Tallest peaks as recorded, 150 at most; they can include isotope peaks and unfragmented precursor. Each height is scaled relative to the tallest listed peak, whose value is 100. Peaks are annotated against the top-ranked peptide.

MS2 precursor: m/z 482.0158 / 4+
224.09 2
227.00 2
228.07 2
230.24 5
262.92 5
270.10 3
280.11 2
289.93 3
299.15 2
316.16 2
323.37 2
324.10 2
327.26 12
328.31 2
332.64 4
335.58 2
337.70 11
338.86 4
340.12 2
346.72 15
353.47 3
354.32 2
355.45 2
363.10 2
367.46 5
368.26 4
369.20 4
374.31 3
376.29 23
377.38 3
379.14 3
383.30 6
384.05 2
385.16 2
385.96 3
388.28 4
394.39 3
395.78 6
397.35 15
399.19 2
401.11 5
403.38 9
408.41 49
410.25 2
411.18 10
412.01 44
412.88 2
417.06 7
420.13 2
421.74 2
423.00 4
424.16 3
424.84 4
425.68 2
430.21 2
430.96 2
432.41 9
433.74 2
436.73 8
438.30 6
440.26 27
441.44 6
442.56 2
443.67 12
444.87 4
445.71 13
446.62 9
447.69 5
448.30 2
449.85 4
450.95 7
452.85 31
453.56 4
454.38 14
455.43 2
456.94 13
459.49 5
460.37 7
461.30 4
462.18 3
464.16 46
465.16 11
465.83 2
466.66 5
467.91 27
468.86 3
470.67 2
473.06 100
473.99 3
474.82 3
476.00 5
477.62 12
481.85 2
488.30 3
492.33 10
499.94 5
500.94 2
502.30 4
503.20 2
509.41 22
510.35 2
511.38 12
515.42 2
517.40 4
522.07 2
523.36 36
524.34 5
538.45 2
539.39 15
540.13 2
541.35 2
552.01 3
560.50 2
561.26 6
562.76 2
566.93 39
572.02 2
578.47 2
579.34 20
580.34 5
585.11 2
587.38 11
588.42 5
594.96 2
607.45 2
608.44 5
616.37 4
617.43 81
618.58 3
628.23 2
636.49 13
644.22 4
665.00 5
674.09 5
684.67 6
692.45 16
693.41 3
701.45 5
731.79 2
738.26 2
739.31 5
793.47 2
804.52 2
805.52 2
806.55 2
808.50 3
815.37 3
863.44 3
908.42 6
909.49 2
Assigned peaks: 376.29 [y1] | 539.39 [y2] | 805.52 [y4] | 403.38 [y4^2] | 452.85 [y5^2] | 509.41 [y6^2] | 566.93 [y7^2] | 617.43 [y8^2] | 412.01 [y8^3] | 492.33 [b2] | 579.34 [b3] | 692.45 [b4] | 793.47 [b5] | 908.42 [b6] | 511.38 [b7^2] | 464.16 [a2] | 477.62 [prec-H2O^4] | 580.34 [b3+i] | 693.41 [b4+i] | 909.49 [b6+i]
Shortlist: {"[+229.1629]-FDSLTDLVEHYK[+229.1629]": "99%"}
Modifications: a TMT 6/10/11-plex tag on the N-terminus and a TMT 6/10/11-plex tag on K12
Elemental formula: C83[13C]8H139N17[15N]2O26
Calculated mass: 1924.0348 Da
Cleavages seen: 9 of 11
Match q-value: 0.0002
Measured neutral mass: 1924.034 Da

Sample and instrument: Derived from Homo sapiens. Sample conditions: fraction: 17. The digestion used trypsin. The spectra come from Orbitrap Fusion Lumos, and fragmentation was by CID. Expect fragment mass errors of up to 0.5 m/z.